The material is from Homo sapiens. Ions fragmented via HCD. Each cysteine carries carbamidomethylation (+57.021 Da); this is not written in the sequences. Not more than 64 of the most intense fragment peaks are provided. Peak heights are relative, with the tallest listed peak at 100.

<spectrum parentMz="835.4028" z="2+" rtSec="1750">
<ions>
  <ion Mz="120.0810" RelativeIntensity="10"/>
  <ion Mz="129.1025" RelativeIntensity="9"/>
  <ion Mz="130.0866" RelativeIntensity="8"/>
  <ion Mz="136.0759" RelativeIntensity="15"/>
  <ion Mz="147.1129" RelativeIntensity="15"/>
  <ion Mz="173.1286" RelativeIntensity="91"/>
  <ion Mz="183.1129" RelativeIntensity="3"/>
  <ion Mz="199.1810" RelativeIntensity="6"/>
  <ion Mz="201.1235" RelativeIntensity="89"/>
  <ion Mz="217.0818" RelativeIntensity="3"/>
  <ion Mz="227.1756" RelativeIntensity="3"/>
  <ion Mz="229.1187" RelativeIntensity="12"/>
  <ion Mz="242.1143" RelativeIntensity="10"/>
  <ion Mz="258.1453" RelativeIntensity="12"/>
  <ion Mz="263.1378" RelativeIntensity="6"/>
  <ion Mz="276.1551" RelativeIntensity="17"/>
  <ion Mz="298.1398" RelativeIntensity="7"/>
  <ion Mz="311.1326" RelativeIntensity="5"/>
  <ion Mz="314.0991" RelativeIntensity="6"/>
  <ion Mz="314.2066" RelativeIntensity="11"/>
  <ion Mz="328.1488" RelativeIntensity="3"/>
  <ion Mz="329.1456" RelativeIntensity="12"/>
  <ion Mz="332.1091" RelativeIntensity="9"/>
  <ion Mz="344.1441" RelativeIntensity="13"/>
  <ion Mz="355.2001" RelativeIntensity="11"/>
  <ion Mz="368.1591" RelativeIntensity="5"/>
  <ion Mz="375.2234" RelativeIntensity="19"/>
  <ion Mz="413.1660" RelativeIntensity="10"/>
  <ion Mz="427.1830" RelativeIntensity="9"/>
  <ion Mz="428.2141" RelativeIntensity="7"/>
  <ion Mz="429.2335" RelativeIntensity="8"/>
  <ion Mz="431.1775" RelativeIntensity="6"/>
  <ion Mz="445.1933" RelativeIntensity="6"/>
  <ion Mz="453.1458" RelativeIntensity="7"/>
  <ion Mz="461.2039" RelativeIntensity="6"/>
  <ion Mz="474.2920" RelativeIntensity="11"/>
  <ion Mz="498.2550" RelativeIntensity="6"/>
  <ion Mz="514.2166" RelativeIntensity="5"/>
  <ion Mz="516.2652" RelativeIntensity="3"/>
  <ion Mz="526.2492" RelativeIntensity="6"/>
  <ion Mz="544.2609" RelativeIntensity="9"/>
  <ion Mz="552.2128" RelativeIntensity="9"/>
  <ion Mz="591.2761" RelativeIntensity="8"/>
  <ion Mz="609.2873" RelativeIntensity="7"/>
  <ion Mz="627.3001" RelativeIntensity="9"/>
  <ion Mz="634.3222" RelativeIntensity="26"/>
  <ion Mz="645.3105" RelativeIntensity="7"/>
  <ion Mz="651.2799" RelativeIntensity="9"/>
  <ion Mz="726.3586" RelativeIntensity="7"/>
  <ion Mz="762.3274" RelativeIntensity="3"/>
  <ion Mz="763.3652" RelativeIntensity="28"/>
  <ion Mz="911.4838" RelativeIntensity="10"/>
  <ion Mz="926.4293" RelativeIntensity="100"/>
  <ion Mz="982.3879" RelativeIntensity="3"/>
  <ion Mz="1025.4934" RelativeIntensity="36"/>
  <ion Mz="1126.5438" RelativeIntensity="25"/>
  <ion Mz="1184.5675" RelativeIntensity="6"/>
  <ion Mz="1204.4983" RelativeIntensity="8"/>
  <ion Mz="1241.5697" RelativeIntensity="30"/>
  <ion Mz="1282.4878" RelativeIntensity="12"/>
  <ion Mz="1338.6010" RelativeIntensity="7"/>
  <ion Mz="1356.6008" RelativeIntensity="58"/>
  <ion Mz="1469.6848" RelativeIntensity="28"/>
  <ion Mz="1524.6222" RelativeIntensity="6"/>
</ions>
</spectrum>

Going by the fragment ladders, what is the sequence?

The 2+ precursor ion, m/z 835.4028, has neutral mass 1668.791 Da.

The y series is read from the C-terminus and starts from water plus a proton (19.018):
y1 147.1129: +128.0951 = K
y2 276.1551: +129.0422 = E
y3 375.2234: +99.0683 = V
y4 474.2920: +99.0686 = V
y5 634.3222: +160.0302 = C(+57.02)
y6 763.3652: +129.0430 = E
y7 926.4293: +163.0641 = Y
y8 1025.4934: +99.0641 = V
y9 1126.5438: +101.0504 = T
y10 1241.5697: +115.0259 = D
y11 1356.6008: +115.0311 = D
y12 1469.6848: +113.0840 = L/I
From the last y ion to the whole peptide (MH+): 200.11 = a gap that fits L/I + S, or T + V (order open)

Reading the b ions from the N-terminus, with a proton (1.007) as the start:
b2 201.1235: +200.1162 = a gap that fits L/I + S, or T + V (order open)
b3 314.2066: +113.0831 = L/I
b4 429.2335: +115.0269 = D
b5 544.2609: +115.0274 = D
b6 645.3105: +101.0496 = T

These singly charged ions give only part of the sequence: [gap 200.1162]LDDTVYECVVEK. L = Leu or Ile.

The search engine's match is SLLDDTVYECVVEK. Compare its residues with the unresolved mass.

200.1162 Da is SL, whose residues add up to 200.116.
Whole peptide: calculated 1668.792 Da, measured 1668.791.

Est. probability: 99%
Fragment ions: y1-H2O+ at 129.1025, y1-NH3+ at 130.0866, Y immonium at 136.0759, y1+ at 147.1129, a2+ at 173.1286, b2-H2O+ at 183.1129, internal-LL-CO at 199.1810, b2+ at 201.1235, internal-DT at 217.0818, internal-LL at 227.1756, internal-LD at 229.1187, y2-H2O+ at 258.1453, internal-VY at 263.1378, y2+ at 276.1551, internal-DDT-H2O at 314.0991, b3+ at 314.2066, internal-DDT at 332.1091, internal-LDD at 344.1441, y3+ at 375.2234, b4+ at 429.2335, internal-DDTV at 431.1775, internal-LDDT at 445.1933, internal-YEC at 453.1458, y4+ at 474.2920, a5+ at 516.2652, b5-H2O+ at 526.2492, b5+ at 544.2609, internal-VYEC at 552.2128, b6-H2O+ at 627.3001, y5+ at 634.3222, b6+ at 645.3105, y6+ at 763.3652, y7+ at 926.4293, y8+ at 1025.4934, y9+ at 1126.5438, y10+ at 1241.5697, y11+ at 1356.6008, y12+ at 1469.6848